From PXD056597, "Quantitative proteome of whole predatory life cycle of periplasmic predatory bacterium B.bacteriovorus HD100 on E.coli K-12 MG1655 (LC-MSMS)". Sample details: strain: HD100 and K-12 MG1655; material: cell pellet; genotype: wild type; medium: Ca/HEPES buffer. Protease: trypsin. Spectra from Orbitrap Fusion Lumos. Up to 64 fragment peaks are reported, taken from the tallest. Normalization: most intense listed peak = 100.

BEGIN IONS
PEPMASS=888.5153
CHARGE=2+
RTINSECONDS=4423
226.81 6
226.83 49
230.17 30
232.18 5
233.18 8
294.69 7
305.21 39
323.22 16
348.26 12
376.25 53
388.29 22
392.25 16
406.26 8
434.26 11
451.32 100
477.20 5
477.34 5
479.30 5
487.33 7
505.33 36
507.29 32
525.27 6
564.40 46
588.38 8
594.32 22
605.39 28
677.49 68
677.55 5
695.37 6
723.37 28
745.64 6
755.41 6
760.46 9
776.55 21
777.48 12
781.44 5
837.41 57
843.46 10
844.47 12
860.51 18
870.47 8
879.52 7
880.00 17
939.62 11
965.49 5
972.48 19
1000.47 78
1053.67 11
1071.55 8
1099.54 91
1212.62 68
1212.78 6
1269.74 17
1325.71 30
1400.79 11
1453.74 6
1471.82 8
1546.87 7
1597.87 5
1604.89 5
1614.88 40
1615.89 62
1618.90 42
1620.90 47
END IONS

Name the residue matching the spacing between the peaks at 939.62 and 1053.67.
The match is asparagine (N): gap 114.05, residue mass 114.04.

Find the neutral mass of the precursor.
From (m/z − 1.00728) × 2 we get 1775.016 Da.

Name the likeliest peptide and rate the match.
[TMTpro]-AMSENYVLLK[TMTpro]
Probability: 0.99

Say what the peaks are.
{"cleaved tag": 305.21, "a1": 348.26, "b1": 376.25, "y1": 451.32, "a2": 479.30, "b2": 507.29, "y2": 564.40, "b3": 594.32, "y3": 677.49, "a4": 695.37, "b4": 723.37, "y4": 776.55, "b5": 837.41, "precursor-NH3(2+)": 880.00, "y5": 939.62, "a6": 972.48, "b6": 1000.47, "y6": 1053.67, "b7": 1099.54, "b8": 1212.62, "y8": 1269.74, "b9": 1325.71}

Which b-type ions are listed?
b1, b2, b3, b4, b5, b6, b7, b8 and b9.